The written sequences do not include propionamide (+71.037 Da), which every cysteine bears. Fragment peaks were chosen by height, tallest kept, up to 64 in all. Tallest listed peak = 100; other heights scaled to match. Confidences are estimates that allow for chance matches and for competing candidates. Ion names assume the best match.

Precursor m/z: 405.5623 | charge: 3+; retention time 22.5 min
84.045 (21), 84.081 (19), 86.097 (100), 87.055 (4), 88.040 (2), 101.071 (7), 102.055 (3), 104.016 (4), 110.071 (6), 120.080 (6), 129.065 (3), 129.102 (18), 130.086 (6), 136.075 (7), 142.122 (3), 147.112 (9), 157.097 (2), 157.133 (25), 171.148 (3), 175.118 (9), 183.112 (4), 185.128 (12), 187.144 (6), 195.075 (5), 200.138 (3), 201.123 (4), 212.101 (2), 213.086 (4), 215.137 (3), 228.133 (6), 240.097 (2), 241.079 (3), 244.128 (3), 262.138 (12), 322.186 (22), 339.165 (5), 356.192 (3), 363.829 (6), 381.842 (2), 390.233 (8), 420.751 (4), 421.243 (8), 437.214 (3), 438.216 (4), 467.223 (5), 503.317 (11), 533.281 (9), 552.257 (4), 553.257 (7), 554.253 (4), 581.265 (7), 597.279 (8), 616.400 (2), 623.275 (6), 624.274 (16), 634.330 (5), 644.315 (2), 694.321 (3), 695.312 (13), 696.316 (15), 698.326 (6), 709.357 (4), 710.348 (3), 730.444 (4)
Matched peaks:
mz,ion
147.112,y1 +K
262.138,y2 +D
390.233,y3 +K
503.317,y4 +I
616.400,y5 +L
730.444,y6 +N
129.102,y1-H2O
130.086,y1-NH3
244.128,y2-H2O
420.751,y7-H2O++
421.243,y7-NH3++
240.097,b2-H2O
241.079,b2-NH3
339.165,b3-H2O
467.223,b4-H2O
581.265,b5-H2O
101.071,a1
356.192,int. QNL
84.045,immonium E-H2O
84.081,immonium K-NH3
86.097,immonium L/I
87.055,immonium N
88.040,immonium D
102.055,immonium E
Peptide call: QEVQNLIKDK, probability 0.99
Molecular formula: C52H91N15O18
Calculated monoisotopic mass: 1213.6667 Da
Mass error: -1.3 ppm
Matched intensity: 51%
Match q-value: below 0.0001
Protein: Dihydropyrimidinase-related protein 3 (DPYSL3, Q14195)
Species: Homo sapiens

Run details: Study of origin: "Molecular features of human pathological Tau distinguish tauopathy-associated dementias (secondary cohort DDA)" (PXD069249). The biological source of the sample is Homo sapiens. Experimental condition: material: brain tissue, Brodmann area 39; extract: sarkosyl-insoluble fraction; clinical group: Pick's disease. The proteins had been digested by trypsin. The fragmentation method was HCD, and the measurements were made on Q Exactive HF.